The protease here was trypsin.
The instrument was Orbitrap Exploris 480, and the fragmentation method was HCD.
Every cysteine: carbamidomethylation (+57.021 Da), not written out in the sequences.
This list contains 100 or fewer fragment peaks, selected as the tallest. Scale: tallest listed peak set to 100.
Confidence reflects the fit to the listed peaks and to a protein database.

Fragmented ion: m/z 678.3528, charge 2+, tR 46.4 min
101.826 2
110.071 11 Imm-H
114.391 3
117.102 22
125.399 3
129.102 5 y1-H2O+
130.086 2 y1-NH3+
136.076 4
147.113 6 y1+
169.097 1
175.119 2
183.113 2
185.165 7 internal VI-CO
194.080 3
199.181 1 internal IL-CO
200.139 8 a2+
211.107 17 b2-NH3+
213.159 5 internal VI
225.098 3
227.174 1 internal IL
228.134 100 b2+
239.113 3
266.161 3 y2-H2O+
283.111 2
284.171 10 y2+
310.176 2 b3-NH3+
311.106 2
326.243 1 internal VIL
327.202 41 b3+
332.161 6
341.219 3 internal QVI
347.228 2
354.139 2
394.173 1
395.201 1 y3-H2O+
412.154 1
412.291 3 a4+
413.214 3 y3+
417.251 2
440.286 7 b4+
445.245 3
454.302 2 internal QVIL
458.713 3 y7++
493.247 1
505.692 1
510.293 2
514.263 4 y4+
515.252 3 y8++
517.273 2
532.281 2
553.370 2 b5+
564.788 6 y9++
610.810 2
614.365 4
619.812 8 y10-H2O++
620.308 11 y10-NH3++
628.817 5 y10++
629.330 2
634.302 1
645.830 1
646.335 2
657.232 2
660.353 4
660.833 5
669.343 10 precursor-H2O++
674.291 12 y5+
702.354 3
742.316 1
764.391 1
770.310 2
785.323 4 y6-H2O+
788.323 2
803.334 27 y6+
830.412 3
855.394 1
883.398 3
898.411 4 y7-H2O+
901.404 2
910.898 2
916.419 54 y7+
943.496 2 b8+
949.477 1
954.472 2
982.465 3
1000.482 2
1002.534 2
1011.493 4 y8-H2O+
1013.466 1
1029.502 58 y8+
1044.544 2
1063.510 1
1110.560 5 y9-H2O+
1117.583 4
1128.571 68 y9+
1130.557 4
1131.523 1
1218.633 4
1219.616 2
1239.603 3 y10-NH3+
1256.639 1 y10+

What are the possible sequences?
{"VQVILECTEHK": "99%"}

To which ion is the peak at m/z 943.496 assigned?
Ion b8+ is the peak at m/z 943.496: the first 8 residues (VQVILECT), charge 1+.

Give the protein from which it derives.
Large ribosomal subunit protein bL33 (rpmG, Q8A9A0, Bacteroides thetaiotaomicron), residues 10 to 20 (other genes whose proteins hold it: 2).